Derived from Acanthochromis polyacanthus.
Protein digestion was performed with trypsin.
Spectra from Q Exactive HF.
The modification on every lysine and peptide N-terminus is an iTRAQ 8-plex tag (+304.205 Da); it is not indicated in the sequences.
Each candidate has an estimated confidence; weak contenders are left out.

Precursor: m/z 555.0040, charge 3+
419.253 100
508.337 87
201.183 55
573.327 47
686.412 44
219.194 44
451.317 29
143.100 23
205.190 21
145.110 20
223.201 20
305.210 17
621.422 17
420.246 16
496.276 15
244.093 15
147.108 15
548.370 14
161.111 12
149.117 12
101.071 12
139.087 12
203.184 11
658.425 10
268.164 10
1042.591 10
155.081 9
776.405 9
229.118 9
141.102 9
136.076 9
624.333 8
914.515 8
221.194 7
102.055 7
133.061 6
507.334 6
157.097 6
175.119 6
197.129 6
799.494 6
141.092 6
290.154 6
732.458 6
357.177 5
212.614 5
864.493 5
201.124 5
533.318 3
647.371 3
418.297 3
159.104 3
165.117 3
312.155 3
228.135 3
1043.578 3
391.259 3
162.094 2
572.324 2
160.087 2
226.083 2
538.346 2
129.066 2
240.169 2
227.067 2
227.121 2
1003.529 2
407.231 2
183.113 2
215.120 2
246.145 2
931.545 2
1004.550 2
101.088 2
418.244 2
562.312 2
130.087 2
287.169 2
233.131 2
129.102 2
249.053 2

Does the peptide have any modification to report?
Nope.

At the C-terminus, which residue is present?
Lysine, written K.

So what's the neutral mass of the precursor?
In daltons, 1661.990, from (m/z − 1.00728) × 3.

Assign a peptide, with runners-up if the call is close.
NPGLLDQIGK
Certainty: 99%
Alternatives: none close

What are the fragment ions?
419.253 → b(1)+
508.337 → y(2)+
573.327 → b(3)+
686.412 → b(4)+
451.317 → y(1)+
305.210 → cleaved tag
621.422 → y(3)+
496.276 → internal PGLLD
101.071 → imm. Q
268.164 → internal PGL
1042.591 → b(7)+
624.333 → internal PGLLDQ
914.515 → b(6)+
799.494 → b(5)+
732.458 → y(4)-NH3+
357.177 → internal LDQ
864.493 → y(5)+
391.259 → a(1)+

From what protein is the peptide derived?
Myelin basic protein (A0A3Q1EK22), residues 20 to 29.

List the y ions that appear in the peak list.
y1, y2, y3 and y5.